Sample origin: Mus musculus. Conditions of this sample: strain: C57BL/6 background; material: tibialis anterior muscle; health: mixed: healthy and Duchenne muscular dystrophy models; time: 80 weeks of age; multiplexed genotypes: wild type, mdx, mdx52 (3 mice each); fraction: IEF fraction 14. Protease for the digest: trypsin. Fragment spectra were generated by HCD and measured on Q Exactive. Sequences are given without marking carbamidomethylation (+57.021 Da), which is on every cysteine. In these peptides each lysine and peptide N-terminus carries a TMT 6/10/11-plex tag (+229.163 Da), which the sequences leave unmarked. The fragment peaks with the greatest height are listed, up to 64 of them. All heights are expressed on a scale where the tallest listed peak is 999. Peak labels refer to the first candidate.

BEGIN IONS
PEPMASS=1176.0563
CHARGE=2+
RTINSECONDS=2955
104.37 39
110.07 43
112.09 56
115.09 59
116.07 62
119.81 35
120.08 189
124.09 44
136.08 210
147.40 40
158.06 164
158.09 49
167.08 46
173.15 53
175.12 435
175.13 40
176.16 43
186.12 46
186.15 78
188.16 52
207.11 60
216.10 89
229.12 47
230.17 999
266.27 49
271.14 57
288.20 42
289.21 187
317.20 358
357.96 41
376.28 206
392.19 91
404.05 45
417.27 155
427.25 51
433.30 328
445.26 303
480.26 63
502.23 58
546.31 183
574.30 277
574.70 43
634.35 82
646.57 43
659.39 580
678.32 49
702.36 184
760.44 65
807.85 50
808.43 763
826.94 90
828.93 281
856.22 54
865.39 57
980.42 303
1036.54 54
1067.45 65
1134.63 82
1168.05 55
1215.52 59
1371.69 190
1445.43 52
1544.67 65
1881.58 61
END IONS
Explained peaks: 112.09: imm. R-NH3, 120.08: imm. F, 136.08: imm. Y, 158.09: y1-NH3, 175.12: y1, 216.10: int NT, 229.12: int LD, 230.17: cleaved tag, 289.21: a1, 317.20: b1, 392.19: y3-NH3, 417.27: a2, 427.25: b2-H2O, 445.26: b2, 480.26: y4, 546.31: a3, 574.30: b3, 678.32: y6-NH3, 702.36: b4, 808.43: y7, 865.39: b5, 980.42: b6, 1036.54: y9, 1067.45: b7, 1371.69: y12
Leading candidate: SQEQM(diox)DSFTLDINTAYAR - good, 90%
Chemical formula: C96[13C]4H156N25[15N]O37S
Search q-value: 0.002
Species: Mus musculus
Residues whose order the peaks leave open: F8-T9, L10-D11, I12-T14, A15-A17